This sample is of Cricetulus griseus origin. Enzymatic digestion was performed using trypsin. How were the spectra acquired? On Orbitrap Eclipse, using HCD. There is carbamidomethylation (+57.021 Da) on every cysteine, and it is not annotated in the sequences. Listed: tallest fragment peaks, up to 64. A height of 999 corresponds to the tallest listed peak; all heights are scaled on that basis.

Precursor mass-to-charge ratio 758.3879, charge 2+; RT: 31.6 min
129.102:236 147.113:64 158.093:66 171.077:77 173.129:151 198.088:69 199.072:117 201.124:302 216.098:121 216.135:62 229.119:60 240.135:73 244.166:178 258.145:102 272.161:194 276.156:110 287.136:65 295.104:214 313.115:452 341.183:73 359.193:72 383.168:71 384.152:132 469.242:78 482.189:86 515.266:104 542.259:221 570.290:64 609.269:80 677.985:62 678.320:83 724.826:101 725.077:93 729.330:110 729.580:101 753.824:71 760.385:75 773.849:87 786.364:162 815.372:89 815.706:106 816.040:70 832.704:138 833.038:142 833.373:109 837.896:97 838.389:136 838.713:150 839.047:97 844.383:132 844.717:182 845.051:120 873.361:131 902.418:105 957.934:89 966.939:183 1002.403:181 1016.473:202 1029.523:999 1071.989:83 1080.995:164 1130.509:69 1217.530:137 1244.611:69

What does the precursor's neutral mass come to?
The expression (m/z − 1.00728) × 2 evaluates to 1514.761 Da.

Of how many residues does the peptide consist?
15 amino acid residues.

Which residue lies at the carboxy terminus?
It is lysine (K).

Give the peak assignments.
129.102 [y1-18], 147.113 [y1], 173.129 [a2], 201.124 [b2], 244.166 [y2], 272.161 [b3], 287.136 [int(ASQ)], 341.183 [b4-18], 359.193 [b4], 469.242 [b5-18], 515.266 [y10^2], 570.290 [y11-18^2], 760.385 [y7], 1029.523 [y10], 1244.611 [y12]

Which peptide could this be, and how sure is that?
  SLASQPTASNSEVPK: confident

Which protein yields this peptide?
FERM, ARHGEF and pleckstrin domain-containing protein 1 (Farp1, G3GS69), residues 373 to 387.